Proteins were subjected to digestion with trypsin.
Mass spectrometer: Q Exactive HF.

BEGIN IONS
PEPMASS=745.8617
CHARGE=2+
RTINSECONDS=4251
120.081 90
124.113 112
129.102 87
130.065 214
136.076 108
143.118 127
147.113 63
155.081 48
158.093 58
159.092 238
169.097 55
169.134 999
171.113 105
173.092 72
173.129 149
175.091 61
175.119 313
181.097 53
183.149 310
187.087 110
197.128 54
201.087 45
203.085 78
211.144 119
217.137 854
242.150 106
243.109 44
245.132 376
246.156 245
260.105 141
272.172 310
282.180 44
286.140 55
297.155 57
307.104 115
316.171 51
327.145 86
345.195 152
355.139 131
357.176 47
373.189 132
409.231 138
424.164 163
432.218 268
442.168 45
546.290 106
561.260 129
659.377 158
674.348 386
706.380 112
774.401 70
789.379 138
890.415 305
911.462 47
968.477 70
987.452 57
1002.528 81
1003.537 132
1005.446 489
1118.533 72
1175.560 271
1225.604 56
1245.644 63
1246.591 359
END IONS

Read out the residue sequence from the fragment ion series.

The precursor at m/z 745.8617, charge 2+, has a neutral mass of 1489.709 Da.

y ladder, starting at 19.018 for water plus a proton, read from the C-terminus:
y1 175.119: +156.101 = R
y2 246.156: +71.037 = A
y? 432.218: +186.062 = a mass that would fit W, or A + D, or E + G
y? 561.260: +129.042 = E
y? 674.348: +113.088 = L/I
y? 789.379: +115.031 = D
y? 890.415: +101.036 = T
y? 1005.446: +115.031 = D
y? 1118.533: +113.087 = L/I
y? 1175.560: +57.027 = G
y? 1246.591: +71.031 = A
Last y ion to whole peptide (MH+): 244.13 = a mass that would fit F + P, or L/I + M

In the b series, reading runs from the N-terminus and begins at a proton (1.007):
b2 245.132: +244.125 = a mass that would fit F + P, or L/I + M
b3 316.171: +71.039 = A
b4 373.189: +57.018 = G

Reading, N- to C-terminus: [gap 244.125]AGLDTDLE[gap 186.062]AR (unresolved stretches are given as masses). I and L are not distinguished.

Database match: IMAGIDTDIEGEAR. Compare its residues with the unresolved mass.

Gap 244.125 -> IM (244.125)
Gap 186.062 -> GE (186.064)
Calculated mass 1489.708 Da; observed 1489.709 Da.

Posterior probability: 0.99
What each peak is:
217.137 → a2
1005.446 → y9
674.348 → y6
245.132 → b2
1246.591 → y12
175.119 → y1
890.415 → y8
1175.560 → y11
432.218 → y4
246.156 → y2
345.195 → a4
260.105 → internal MAG
789.379 → y7
373.189 → b4
561.260 → y5
143.118 → internal GI-CO
242.150 → internal AGI
171.113 → internal GI
203.085 → internal MA
1118.533 → y10
173.092 → internal EA-CO
175.091 → internal MA-CO
158.093 → y1-NH3
987.452 → y9-H2O
286.140 → internal GID
316.171 → b3
357.176 → internal AGID
201.087 → internal EA